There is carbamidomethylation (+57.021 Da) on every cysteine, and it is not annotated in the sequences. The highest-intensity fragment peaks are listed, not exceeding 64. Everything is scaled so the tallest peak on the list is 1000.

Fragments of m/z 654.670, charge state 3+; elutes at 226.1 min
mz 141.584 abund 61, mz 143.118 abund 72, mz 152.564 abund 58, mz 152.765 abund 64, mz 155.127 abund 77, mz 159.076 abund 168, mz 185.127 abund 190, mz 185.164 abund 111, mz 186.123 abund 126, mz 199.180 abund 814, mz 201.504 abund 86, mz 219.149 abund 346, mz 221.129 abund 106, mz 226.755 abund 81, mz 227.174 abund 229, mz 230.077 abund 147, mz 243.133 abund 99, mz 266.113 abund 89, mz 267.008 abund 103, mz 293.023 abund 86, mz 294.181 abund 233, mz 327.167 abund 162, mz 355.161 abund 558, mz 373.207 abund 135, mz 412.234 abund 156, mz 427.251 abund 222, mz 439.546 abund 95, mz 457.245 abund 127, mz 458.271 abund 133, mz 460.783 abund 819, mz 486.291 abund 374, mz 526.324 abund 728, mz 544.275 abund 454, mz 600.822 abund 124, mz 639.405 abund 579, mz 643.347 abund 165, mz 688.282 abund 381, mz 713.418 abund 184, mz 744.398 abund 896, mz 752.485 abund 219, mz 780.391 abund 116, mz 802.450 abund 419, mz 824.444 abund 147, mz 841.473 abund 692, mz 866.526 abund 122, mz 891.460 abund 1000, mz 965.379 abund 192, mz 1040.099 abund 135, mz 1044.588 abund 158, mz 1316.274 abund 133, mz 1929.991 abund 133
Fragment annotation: 294.181 y2 +FK, 457.245 y3 +Y, 544.275 y4 +S, 643.347 y5 +V, 744.398 y6 +T, 891.460 y7 +F, 227.174 b2 +II, 199.180 a2
Rank 1: IISAASEGGANVFTVSYFK via the M+1 peak, probability 70%; alternatively IISAASEGGAN[Deamidated]VFTVSYFK, probability 20%
A deamidated peptide is hard to tell from a heavier isotope of the unmodified one.
Protein: Aspartate--tRNA ligase, cytoplasmic (DARS1, P14868) | Precursor neutral mass: 1960.988 Da (M+1 peak)

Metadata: Species sampled: Homo sapiens. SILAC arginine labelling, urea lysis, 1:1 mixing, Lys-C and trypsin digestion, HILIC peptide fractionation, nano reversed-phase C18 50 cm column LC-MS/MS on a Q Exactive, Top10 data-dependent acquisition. The sample: strain: U2OS; material: whole cell lysate; method: SILAC (light vs heavy arginine), Q Exactive Top10 DDA. Protease used: trypsin. Fragmentation = HCD.